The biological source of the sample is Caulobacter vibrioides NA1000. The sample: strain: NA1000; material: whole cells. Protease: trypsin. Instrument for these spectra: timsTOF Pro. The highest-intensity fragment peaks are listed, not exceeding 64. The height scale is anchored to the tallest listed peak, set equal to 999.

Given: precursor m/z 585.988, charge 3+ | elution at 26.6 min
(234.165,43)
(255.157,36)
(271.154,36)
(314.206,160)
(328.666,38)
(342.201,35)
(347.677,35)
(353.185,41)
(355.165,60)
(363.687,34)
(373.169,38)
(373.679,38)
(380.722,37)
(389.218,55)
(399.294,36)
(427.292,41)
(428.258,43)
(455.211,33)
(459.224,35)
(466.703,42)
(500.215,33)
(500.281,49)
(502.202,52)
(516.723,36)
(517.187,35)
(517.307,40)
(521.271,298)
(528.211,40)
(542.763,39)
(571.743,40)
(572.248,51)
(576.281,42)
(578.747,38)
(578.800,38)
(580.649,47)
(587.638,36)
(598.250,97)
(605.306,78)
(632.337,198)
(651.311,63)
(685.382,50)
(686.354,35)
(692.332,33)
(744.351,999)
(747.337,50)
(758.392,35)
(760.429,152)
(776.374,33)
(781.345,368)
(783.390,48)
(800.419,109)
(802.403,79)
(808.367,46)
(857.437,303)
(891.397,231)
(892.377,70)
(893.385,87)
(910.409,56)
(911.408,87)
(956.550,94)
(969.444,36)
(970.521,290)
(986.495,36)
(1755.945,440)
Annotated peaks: 517.307 y4 | 632.337 y5 | 760.429 y6 | 380.722 y6 2+ | 956.550 y8 | 686.354 b6 | 800.419 b7 | 500.281 y4-NH3 | 783.390 b7-NH3 | 1755.945 p
Possible sequences:
#1 EGRPFVNPVKDQTLR (confidence 0.90)
Modified residues: none; Theoretical neutral mass: 1754.9428 Da; Intensity explained: 20%; Bond coverage: 5 of 14; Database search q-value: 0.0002; From protein: Ring hydroxylating diooxygenase (CCNA_00774, A0A0H3C7S2); Residues: 352-366; Organism: Caulobacter vibrioides; Neutral mass: 1754.942 Da
Likely also present: TVLIPQENEK, charge 2, m/z 585.82; its peaks: 314.206 b3 | 427.292 b4 | 744.351 y6 | 857.437 y7 | 970.521 y8